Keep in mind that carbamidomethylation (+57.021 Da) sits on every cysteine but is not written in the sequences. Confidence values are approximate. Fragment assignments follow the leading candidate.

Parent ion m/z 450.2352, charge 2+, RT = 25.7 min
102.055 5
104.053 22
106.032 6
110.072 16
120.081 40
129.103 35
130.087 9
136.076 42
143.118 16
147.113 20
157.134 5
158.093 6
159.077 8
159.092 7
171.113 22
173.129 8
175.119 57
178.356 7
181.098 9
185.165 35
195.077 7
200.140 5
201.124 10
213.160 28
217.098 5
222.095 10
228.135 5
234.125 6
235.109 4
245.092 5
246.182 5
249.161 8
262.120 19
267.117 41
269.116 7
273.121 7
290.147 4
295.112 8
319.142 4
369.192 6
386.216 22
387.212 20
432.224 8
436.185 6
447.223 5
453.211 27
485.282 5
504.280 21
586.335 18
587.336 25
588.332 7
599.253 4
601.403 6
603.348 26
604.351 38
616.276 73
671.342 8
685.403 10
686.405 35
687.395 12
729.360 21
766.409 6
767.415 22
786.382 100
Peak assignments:
| m/z | ion |
|---|---|
| 175.12 | y1 |
| 290.15 | y2 |
| 453.21 | y3 |
| 616.28 | y4 |
| 729.36 | y5 |
| 786.38 | y6 |
| 171.11 | b2 |
| 158.09 | y1-NH3 |
| 273.12 | y2-NH3 |
| 436.19 | y3-NH3 |
| 599.25 | y4-NH3 |
| 143.12 | a2 |
| 136.08 | imm Y |
Interpretation: IGLYYDR
Probability correct: 50%
Other possibilities: IGIYYDR - 50%
Leucine and isoleucine cannot be told apart here.

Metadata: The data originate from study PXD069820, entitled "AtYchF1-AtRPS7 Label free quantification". Sample origin: Arabidopsis thaliana. Sample conditions: material: whole seedlings; time: 11 days old. Digest: trypsin. Fragment spectra were generated by HCD and measured on Orbitrap Fusion Lumos.